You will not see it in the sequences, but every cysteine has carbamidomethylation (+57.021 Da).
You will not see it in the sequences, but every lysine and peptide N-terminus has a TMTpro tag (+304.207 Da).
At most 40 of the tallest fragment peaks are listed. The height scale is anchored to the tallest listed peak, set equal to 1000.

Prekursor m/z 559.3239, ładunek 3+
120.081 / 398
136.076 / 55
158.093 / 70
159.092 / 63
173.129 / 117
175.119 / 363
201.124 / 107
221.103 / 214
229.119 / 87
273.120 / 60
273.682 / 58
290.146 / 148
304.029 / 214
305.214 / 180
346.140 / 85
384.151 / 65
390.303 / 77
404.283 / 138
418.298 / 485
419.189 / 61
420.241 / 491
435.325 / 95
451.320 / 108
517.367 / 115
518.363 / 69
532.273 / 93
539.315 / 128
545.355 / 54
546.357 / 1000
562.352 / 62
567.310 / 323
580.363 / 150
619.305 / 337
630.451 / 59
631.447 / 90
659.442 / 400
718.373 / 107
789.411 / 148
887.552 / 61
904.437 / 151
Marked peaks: 546.357 is b2, 418.298 is b1, 659.442 is b3, 175.119 is y1, 619.305 is y5, 305.214 is intact tag, 904.437 is y8, 789.411 is y7, 290.146 is y2, 173.129 is int(SL-CO), 718.373 is y6, 201.124 is int(SL), 532.273 is y4, 631.447 is a3, 229.119 is int(LD), 390.303 is a1, 158.093 is y1-NH3, 518.363 is a2, 419.189 is y3, 887.552 is b5, 273.120 is y2-NH3
Likeliest peptide: LQILDAVSLEDR
Match confidence: 99%
Molecular formula: C67[13C]7H127N17[15N]2O24
Calculated monoisotopic mass: 1674.9477 Da
Bonds covered: 11 of 11
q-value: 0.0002
Source protein: Lon protease homolog 2, peroxisomal (Lonp2, Q3MIB4)
Precursor neutral mass: 1674.950 Da
Stretches of unproven order: none

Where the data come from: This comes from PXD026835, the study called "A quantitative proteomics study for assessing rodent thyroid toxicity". The sample derives from Rattus norvegicus. Conditions of this sample: strain: Wistar (RjHan:WI), male; material: liver; fraction: 2. Digestion enzyme: trypsin. The instrument in this experiment was Q Exactive HF; ions were fragmented by HCD.